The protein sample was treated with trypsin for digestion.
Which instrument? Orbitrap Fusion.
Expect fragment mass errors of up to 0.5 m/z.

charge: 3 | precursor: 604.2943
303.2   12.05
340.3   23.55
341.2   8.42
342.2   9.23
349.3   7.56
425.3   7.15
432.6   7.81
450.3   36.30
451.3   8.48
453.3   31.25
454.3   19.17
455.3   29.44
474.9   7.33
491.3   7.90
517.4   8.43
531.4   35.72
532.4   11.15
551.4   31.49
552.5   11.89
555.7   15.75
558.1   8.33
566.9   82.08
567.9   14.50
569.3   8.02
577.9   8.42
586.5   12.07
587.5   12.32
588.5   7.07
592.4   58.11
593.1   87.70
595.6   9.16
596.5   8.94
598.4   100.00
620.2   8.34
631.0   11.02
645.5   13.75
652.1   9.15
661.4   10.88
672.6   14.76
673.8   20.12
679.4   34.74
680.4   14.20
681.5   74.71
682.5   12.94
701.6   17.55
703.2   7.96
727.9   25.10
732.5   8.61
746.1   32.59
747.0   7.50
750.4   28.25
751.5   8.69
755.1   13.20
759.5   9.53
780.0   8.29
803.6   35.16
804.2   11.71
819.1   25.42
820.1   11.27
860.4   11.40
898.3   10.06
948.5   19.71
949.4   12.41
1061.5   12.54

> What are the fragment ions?
303.2: y2, 340.3: y5++, 432.6: y7++, 450.3: y3, 451.3: y3 13C, 474.9: b9++, 491.3: b5, 531.4: b10++, 551.4: y4, 552.5: y4 13C, 566.9: b11++, 598.4: p-H2O+++, 631.0: b12++, 679.4: y5, 680.4: y5 13C, 681.5: b13++, 746.1: b14-H2O++, 750.4: y6, 751.5: y6 13C, 755.1: b14++, 819.1: b15++, 948.5: b9, 949.4: b9 13C, 1061.5: b10

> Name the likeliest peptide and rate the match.
AGFNTEAQELAQTFQR [99%]

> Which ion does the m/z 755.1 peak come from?
The peak at m/z 755.1 is the ion b14++, which here means the first 14 residues (AGFNTEAQELAQTF), charge 2+.